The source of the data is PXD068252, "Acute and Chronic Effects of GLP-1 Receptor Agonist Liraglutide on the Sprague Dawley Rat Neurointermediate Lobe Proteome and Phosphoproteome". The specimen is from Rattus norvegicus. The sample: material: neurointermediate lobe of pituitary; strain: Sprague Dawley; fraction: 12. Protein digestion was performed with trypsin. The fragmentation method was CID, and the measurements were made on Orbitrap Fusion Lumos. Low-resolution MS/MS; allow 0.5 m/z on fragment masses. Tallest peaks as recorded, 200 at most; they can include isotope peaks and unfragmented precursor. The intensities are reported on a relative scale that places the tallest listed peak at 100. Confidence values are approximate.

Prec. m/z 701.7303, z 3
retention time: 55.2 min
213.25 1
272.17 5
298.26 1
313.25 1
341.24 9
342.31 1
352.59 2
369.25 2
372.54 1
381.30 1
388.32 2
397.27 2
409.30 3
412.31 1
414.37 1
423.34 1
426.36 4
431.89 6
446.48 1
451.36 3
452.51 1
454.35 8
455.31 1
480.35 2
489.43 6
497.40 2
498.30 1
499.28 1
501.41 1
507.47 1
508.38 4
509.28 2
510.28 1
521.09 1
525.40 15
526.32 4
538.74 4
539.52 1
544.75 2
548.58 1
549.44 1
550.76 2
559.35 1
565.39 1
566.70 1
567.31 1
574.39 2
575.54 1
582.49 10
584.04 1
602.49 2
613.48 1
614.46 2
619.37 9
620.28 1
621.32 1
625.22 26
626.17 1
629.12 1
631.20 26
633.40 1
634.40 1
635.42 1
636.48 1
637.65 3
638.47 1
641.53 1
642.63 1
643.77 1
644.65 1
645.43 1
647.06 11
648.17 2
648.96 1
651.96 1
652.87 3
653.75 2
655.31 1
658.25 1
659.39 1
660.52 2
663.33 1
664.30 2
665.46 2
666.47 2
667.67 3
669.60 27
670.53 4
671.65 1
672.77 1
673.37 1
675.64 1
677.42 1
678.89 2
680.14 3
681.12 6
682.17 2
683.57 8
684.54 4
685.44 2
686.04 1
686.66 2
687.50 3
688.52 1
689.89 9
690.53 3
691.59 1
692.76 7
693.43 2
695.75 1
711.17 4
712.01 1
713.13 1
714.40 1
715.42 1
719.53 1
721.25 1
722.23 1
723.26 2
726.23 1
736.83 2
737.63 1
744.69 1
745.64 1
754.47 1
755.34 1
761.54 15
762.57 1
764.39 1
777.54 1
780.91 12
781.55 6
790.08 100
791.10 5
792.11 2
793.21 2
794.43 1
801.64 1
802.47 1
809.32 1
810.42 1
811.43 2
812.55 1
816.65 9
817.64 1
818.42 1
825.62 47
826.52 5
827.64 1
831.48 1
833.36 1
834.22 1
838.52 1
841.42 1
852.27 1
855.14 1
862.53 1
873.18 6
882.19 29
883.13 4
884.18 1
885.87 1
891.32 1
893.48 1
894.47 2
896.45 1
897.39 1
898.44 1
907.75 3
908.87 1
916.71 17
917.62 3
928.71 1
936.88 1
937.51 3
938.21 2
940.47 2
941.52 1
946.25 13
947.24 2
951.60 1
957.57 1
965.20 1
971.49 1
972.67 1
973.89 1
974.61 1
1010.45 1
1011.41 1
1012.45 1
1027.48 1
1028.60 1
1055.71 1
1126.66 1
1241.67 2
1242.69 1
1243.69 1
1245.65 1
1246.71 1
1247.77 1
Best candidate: LVQLAGTQESVDSAK[TMTpro]PR
Match probability: 0.99
Modified residues: a TMTpro tag on K15
Molecular formula: C84[13C]7H156N24[15N]2O30
Calculated mass: 2102.1656 Da
Error: +1.6 ppm
Explained intensity: 58%
Cleavages seen: 9 of 16
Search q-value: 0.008
Observed mass: 2102.169 Da
Ions assigned:
mz,ion
272.17,y2
341.24,b3
426.36,a4
454.35,b4
455.31,b4 isotope
489.43,y6++
497.40,a5
508.38,b5-NH3
509.28,b5-NH3 isotope
525.40,b5
526.32,b5 isotope
582.49,b6 or y8++
625.22,y15-H2O+++
631.20,y15+++
647.06,y9++
665.46,b7-H2O
683.57,b7
684.54,b7 isotope
687.50,y3-NH3
688.52,y3-NH3 isotope
711.17,y10++
761.54,y11++
780.91,y12-H2O++
790.08,y12++
811.43,b8
816.65,y13-H2O++
825.62,y13++
882.19,y14++
916.71,b15++
946.25,y15++